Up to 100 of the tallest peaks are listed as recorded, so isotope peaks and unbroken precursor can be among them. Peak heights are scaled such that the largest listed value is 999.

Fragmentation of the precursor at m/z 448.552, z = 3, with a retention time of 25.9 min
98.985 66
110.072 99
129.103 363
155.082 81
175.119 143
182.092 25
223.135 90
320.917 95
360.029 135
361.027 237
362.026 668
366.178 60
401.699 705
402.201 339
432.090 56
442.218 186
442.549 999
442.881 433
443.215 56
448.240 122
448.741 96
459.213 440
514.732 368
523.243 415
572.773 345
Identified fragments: y1 175.119; b2-H2O 182.092; y3²⁺ 223.135; y7²⁺ 366.178; y8²⁺ 401.699; y8²⁺ iso1 402.201; p-H2O³⁺ 442.549; p-H2O³⁺ iso1 442.881; p-H2O³⁺ iso2 443.215; y9²⁺ 459.213; y10-NH3²⁺ 514.732; y10²⁺ 523.243; y11²⁺ 572.773
Match: QAVQDAGGGDNRR, near certain, 99%
Modifications: none; Share of listed intensity explained: 67%; Bond coverage: 7 of 12; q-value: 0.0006; Protein's organism: Pseudomonas putida

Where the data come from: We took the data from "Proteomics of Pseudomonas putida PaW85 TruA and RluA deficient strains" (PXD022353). Sample organism: Pseudomonas putida KT2440. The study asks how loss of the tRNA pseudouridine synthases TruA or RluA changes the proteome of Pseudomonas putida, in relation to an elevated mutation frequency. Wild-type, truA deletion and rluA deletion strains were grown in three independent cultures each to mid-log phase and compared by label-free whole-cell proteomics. Experimental condition: strain: PaW85 (KT2440 isogenic); material: whole cells; genotype: rluA deletion; medium: M9 glucose + casamino acids; time: mid-log phase. Proteolysis: trypsin. MS/MS acquired on LTQ Orbitrap XL.